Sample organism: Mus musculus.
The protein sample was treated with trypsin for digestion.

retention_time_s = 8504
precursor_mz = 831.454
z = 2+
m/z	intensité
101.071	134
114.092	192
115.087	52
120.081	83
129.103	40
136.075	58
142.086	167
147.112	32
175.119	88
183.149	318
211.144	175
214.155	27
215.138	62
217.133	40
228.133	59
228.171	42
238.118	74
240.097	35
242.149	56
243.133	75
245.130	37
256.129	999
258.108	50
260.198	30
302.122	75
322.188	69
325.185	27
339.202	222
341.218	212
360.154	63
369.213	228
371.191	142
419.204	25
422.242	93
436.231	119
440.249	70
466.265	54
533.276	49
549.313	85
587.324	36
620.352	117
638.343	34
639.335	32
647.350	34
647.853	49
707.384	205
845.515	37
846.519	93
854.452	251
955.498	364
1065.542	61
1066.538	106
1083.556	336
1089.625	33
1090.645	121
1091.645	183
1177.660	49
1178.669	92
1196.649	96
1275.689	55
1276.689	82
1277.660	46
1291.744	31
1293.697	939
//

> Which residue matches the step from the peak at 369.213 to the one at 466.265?
The residue matching the gap of 97.052 is proline (P), residue mass 97.053.

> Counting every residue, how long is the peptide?
It has 14 residues.

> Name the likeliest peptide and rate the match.
[Formyl]-INLPIQTFSALNFR
ID confidence: 85%

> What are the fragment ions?
175.119	y1
322.188	y2
436.231	y3
549.313	y4
620.352	y5
707.384	y6
854.452	y7
955.498	y8
1083.556	y9
1196.649	y10
1293.697	y11
647.350	y11^2+
142.086	b1
256.129	b2
369.213	b3
466.265	b4
419.204	y3-NH3
1065.542	y9-H2O
1066.538	y9-NH3
533.276	y9-H2O^2+
1275.689	y11-H2O
638.343	y11-H2O^2+
238.118	b2-H2O
114.092	a1
228.133	a2
341.218	a3
183.149	internal LP-CO
211.144	internal LP
214.155	internal IQ-CO
242.149	internal IQ
325.185	internal NLP
339.202	internal PIQ
440.249	internal PIQT
101.071	imm. Q
120.081	imm. F
647.853	y11^2+ iso1
1276.689	y11-H2O iso1

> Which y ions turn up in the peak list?
y1, y2, y3, y4, y5, y6, y7, y8, y9, y10 and y11.

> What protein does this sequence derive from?
Desmin (Des, P31001), residues 415 to 428.